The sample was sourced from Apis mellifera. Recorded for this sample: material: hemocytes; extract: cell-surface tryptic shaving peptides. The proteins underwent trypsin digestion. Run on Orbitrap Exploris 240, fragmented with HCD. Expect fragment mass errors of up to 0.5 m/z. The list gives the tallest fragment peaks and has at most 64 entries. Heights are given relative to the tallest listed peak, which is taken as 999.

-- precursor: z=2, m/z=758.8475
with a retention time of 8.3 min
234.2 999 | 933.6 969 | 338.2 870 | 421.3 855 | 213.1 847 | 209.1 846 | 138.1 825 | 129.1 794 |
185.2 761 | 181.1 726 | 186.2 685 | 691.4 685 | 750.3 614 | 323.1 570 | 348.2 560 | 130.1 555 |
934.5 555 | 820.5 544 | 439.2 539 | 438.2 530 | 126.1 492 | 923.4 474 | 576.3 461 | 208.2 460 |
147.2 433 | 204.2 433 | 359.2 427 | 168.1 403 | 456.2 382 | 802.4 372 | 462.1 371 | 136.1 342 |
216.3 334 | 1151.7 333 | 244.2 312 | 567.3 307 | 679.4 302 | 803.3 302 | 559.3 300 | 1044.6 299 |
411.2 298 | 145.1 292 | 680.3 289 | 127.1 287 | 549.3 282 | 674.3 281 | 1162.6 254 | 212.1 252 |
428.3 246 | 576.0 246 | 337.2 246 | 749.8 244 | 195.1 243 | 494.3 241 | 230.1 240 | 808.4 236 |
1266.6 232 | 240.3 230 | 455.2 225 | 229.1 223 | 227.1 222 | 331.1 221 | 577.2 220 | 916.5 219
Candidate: QPETQLEDNNNSK 99%
Modified residues: none; Precursor error: +0.2 ppm; Intensity explained: 48%; Precursor neutral mass: 1515.680 Da
Matched peaks:
147.2 → y1
234.2 → y2
348.2 → y3
576.3 → y5
691.4 → y6
820.5 → y7
933.6 → y8
1162.6 → y10
456.2 → b4
129.1 → y1-H2O
331.1 → y3-NH3
674.3 → y6-NH3
916.5 → y8-NH3
1044.6 → y9-NH3
208.2 → b2-H2O
209.1 → b2-NH3
337.2 → b3-H2O
338.2 → b3-NH3
438.2 → b4-H2O
439.2 → b4-NH3
567.3 → b5-NH3
679.4 → b6-H2O
808.4 → b7-H2O
923.4 → b8-H2O
1266.6 → b11-NH3
428.3 → a4
749.8 → prec-H2O++
577.2 → y5 isotope
934.5 → y8 isotope